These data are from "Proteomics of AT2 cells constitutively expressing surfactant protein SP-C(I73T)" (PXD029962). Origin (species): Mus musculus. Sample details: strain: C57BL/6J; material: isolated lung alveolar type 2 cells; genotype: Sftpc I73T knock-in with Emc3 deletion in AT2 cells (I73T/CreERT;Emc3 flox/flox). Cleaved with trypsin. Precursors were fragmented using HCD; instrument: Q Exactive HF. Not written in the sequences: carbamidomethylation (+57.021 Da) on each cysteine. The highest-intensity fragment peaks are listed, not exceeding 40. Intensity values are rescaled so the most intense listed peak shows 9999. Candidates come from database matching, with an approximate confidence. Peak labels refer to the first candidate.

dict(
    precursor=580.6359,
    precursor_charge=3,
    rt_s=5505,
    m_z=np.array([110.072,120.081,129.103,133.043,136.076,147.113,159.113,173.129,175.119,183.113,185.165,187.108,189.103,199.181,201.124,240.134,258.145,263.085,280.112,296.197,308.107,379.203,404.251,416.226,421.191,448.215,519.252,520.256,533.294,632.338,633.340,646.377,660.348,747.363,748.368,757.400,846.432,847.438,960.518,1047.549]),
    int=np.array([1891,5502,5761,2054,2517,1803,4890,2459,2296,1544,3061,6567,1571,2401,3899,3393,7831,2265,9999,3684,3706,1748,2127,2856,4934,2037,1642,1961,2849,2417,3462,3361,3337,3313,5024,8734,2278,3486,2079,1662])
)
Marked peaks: 120.08 -> imm. F, 129.10 -> y1-H2O+, 133.04 -> a1+, 147.11 -> y1+, 258.15 -> y2-H2O+, 280.11 -> a2+, 308.11 -> b2+, 404.25 -> y3+, 421.19 -> b3+, 533.29 -> y4+, 646.38 -> y5+
Sequences that fit:
  CFLLTSSADVIEKEK (90%)
Formula: C76H126N18O26S; Calculated mass: 1738.8811 Da; Precursor mass error: +2.7 ppm; Bond coverage: 6 of 14; Organism: Mus musculus; Neutral mass: 1738.886 Da; Order not fixed by the main ion series: C1-F2, L4-V10, K13-E14